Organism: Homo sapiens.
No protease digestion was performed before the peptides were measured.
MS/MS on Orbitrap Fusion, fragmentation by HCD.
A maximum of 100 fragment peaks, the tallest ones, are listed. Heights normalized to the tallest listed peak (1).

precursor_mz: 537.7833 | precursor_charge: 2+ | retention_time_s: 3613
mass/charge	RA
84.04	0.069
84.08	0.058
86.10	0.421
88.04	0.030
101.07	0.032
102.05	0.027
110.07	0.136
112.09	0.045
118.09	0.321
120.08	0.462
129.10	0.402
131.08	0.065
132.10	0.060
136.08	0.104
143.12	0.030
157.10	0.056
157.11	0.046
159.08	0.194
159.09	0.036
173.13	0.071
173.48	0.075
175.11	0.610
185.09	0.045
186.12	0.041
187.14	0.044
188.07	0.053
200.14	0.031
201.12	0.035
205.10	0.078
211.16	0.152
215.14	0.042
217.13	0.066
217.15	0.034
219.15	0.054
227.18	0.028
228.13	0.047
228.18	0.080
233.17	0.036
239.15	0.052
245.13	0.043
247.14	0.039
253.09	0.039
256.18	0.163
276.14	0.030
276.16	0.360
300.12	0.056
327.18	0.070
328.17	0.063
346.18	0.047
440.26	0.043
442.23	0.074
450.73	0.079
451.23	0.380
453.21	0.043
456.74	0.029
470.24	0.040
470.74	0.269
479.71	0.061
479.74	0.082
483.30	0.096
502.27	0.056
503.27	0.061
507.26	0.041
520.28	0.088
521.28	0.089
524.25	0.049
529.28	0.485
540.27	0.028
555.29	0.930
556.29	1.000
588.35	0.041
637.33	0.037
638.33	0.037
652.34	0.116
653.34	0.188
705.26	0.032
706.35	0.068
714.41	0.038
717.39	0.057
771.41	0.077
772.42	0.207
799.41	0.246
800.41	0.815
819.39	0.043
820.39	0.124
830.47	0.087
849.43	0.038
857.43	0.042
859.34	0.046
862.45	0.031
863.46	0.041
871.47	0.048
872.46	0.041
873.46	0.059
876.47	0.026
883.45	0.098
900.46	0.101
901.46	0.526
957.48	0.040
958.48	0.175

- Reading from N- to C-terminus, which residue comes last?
  The residue is valine (V).

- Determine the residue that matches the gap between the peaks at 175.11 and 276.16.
  The residue matching the gap of 101.05 is threonine (T), residue mass 101.05.

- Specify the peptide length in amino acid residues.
  10 amino acid residues.

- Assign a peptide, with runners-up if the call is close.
  1. RVPSDPFTGV (confidence 99%)

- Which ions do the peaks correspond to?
  118.09 (y1), 175.11 (y2), 276.16 (y3), 520.28 (y5), 819.39 (y8), 256.18 (b2), 440.26 (b4), 555.29 (b5), 652.34 (b6), 799.41 (b7), 900.46 (b8), 450.73 (b8(2+)), 957.48 (b9), 157.10 (y2-18), 502.27 (y5-18), 239.15 (b2-17), 470.24 (b9-18(2+)), 228.18 (a2), 771.41 (a7), 872.46 (a8), 300.12 (internal-PSD), 328.17 (internal-PFT-18), 346.18 (internal-PFT), 88.04 (imm. D), 112.09 (imm. R-17), 120.08 (imm. F)

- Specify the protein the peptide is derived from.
  RING finger protein 37 (UBOX5, O94941), residues 301 to 310.

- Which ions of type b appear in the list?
  b2, b4, b5, b6, b7, b8 and b9.

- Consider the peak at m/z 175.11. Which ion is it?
  m/z 175.11 is y2: the last 2 residues (GV), charge 1+.

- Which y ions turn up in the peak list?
  y1, y2, y3, y5 and y8.